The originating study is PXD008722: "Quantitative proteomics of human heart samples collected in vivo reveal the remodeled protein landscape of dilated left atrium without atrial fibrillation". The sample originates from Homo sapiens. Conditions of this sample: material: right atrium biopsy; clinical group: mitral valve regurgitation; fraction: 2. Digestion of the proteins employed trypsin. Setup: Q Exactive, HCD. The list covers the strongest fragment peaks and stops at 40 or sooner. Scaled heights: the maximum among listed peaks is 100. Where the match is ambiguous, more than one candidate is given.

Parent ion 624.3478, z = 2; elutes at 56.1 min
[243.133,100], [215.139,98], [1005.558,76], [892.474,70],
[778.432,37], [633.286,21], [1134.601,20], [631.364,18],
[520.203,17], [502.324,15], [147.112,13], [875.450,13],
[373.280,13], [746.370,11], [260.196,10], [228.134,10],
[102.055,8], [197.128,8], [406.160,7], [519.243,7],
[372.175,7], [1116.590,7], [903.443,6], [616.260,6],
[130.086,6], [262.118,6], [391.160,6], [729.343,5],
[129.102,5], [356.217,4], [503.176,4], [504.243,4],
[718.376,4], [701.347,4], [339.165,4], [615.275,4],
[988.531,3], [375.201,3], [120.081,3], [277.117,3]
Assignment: LEINFEELLK, 99%
Modifications: none | Share of listed intensity explained: 91% | Bond coverage: 9 of 9 | Observed mass: 1246.681 Da | Residues whose order the peaks leave open: none
Peak annotations:
mz,ion
243.133,b2
215.139,a2
1005.558,y8
892.474,y7
778.432,y6
1134.601,y9
631.364,y5
520.203,int(NFEE)
502.324,y4
147.112,y1
875.450,y7-NH3
373.280,y3
746.370,b6
260.196,y2
228.134,int(IN)
102.055,imm(E)
406.160,int(FEE)
519.243,int(FEEL)
372.175,int(EEL)
1116.590,y9-H2O
130.086,y1-NH3
262.118,int(NF)
391.160,int(NFE)
729.343,b6-NH3
129.102,y1-H2O
356.217,b3
504.243,int(EINF)
718.376,a6
988.531,y8-NH3
375.201,int(INF)
120.081,imm(F)
277.117,int(FE)